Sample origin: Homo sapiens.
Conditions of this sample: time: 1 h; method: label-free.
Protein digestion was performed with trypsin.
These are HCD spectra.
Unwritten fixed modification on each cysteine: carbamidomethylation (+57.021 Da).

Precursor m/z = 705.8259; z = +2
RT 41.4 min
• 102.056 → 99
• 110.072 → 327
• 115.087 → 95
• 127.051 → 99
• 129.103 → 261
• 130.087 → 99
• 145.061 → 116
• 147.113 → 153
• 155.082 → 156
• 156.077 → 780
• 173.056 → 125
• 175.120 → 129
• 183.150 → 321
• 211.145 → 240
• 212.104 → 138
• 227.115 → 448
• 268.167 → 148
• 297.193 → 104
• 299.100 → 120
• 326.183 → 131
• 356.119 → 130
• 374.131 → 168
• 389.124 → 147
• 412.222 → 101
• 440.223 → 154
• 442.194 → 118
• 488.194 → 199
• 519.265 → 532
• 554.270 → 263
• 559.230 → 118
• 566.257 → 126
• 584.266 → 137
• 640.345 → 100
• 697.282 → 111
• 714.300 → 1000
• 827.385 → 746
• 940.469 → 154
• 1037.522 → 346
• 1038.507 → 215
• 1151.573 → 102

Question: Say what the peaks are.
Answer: y1 (156.08), y2 (227.12), y3 (326.18), y4 (440.22), y5 (554.27), y6 (714.30), y7 (827.39), y8 (940.47), y9 (1037.52), y9(2+) (519.27), y11 (1151.57), b2 (173.06), b5 (374.13), b7 (584.27), b4-18 (299.10), b5-18 (356.12), b7-18 (566.26), a2 (145.06), int(GP) (155.08), int(PL-28) (183.15), int(PL) (211.15), int(GGP) (212.10), int(GPL) (268.17), int(CNN) (389.12), int(CNNV) (488.19), imm. H (110.07)

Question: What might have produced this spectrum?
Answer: {"GDSGGPLLCNNVAH": 0.99}

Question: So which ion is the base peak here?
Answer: m/z 714.300, ion y6, the last 6 residues (CNNVAH), charge 1+.